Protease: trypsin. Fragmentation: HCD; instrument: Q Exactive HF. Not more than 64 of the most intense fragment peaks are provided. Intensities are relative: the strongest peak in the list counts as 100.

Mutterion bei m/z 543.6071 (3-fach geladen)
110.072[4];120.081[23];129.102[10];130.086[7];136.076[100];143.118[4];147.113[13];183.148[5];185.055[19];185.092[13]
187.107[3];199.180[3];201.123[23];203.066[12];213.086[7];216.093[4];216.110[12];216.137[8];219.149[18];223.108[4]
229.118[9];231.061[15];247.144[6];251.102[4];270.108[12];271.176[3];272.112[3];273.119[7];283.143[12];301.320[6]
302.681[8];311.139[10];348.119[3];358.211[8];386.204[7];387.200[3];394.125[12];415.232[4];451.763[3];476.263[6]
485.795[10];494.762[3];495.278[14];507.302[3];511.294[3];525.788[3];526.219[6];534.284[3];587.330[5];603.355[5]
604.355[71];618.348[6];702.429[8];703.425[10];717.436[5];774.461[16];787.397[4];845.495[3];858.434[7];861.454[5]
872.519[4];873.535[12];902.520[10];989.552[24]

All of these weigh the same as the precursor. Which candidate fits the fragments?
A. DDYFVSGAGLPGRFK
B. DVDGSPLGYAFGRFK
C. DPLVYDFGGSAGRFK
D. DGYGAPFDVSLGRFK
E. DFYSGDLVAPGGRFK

Pick A, DDYFVSGAGLPGRFK. Matching the b and y ions to the spectrum gives 14 for A, 2 for B, 3 for C, 2 for D and 2 for E.

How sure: 99%
Assignments: imm. F at 120.081; y1-H2O at 129.102; y1-NH3 at 130.086; imm. Y at 136.076; y1 at 147.113; VS internal at 187.107; a2 at 203.066; FV-CO internal at 219.149; b2 at 231.061; FV internal at 247.144; SGAG internal at 273.119; YF-CO internal at 283.143; y5++ at 302.681; YF internal at 311.139; b3 at 394.125; y9++ at 451.763; y10++ at 495.278; y4 at 507.302; y5-NH3 at 587.330; y5 at 604.355; y12++ at 618.348; y6 at 717.436; y7 at 774.461; y8 at 845.495; y9 at 902.520; y10 at 989.552